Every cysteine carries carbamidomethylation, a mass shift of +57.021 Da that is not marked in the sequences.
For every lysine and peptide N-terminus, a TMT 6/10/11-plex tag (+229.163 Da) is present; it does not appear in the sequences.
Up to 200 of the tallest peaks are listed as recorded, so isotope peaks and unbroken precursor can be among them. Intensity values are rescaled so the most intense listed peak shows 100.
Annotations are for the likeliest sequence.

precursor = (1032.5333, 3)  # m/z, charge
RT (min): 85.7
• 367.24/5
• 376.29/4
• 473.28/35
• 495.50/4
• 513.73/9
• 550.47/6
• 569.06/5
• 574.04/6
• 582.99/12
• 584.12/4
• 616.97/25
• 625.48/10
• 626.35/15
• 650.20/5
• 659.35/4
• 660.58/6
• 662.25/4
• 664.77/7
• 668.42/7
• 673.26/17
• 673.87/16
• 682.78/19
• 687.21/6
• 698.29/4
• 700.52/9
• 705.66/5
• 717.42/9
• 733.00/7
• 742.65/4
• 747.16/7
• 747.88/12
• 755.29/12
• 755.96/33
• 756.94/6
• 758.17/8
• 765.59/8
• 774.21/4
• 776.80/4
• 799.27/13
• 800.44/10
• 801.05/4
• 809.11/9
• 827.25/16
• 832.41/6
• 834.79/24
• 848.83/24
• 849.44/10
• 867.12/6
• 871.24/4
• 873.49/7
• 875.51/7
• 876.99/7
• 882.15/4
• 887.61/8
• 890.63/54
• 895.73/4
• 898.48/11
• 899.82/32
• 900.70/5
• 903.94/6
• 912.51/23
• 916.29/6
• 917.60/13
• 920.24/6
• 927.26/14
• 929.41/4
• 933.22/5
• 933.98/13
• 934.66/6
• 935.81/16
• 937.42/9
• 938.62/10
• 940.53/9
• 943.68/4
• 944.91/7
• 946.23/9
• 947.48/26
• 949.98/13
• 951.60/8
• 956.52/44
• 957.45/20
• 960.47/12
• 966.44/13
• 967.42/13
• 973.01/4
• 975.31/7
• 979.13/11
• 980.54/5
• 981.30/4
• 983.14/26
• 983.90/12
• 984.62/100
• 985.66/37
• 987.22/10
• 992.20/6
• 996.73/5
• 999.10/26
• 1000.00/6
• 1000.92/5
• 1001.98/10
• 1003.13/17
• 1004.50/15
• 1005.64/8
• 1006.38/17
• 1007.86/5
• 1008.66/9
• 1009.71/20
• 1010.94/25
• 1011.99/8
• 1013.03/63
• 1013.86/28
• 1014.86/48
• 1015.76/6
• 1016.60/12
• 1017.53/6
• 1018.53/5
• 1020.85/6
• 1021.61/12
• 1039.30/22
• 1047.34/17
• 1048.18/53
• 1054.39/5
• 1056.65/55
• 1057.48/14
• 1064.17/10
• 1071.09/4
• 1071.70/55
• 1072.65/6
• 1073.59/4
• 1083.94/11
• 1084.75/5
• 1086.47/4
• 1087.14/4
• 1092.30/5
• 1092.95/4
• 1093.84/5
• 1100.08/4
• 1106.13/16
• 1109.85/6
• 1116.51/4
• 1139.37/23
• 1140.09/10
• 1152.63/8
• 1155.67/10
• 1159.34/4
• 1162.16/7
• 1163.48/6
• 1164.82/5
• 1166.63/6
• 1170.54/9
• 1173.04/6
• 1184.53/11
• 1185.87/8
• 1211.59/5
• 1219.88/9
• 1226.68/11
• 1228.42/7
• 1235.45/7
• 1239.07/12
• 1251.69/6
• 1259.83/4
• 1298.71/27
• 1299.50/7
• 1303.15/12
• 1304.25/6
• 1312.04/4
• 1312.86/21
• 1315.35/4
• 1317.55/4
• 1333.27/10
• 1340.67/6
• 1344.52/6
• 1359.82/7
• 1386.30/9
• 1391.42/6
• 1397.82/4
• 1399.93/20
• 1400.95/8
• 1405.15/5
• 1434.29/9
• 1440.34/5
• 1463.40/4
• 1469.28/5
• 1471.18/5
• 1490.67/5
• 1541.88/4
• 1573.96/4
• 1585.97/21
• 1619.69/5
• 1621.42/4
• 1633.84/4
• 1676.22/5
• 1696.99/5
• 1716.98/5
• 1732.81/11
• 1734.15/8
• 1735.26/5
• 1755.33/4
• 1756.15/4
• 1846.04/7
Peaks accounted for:
y(1): 376.29
y(2): 473.28
y(4): 659.35
y(7): 887.61
y(8): 984.62
y(9): 1071.70
y(10): 1184.53
y(11): 1298.71
y(12): 1399.93
y(12)^2: 700.52
y(13): 1585.97
y(14): 1732.81
y(15): 1846.04
b(5): 662.25
b(6): 799.27
b(7): 912.51
b(8)^2: 513.73
b(12)^2: 755.96
b(13): 1696.99
b(13)^2: 848.83
b(14)^2: 899.82
b(15)^2: 956.52
b(16)^2: 1013.03
b(17)^2: 1056.65
b(8)-H2O: 1008.66
b(14)-H2O^2: 890.63
y(23)^2 or b(23)-H2O^2: 1303.15
y(8)+i: 985.66
y(9)+i: 1072.65
y(12)+i: 1400.95
Best hit: FNGGGHINHSIFWTNLSPNGGGEPK
Match probability: 99%
Chemical formula: C134[13C]8H209N37[15N]2O39 | Theoretical neutral mass: 3094.5779 Da | Precursor error: +0.1 ppm | Intensity explained: 32% | Backbone bonds with an ion: 16 of 24 | Protein: Superoxide dismutase [Mn], mitochondrial (SOD2, P04179) | Residues: 90-114 | Taxon: Homo sapiens | Measured neutral mass: 3094.578 Da | Order taken from the database: F1-G5, H9-S10, N19-G21, G22-E23

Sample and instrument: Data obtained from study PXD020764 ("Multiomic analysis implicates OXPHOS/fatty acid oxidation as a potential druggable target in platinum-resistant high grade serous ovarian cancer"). Sampled organism(s): Homo sapiens. Paired high grade serous ovarian cancer cell lines taken from three patients before and after acquiring platinum resistance were treated with carboplatin (8 and 24 hours) or vehicle, in biological triplicate, and profiled by multiomics to find pathways linked to resistance. These runs are the acetylome of the cell lines, multiplexed as six TMT-10plex groups, each with a pooled bridge channel. Protein cleavage by trypsin. Tandem mass spectra were obtained on Orbitrap Fusion by means of CID fragmentation. Fragment masses are of low resolution, good to about 0.5 m/z.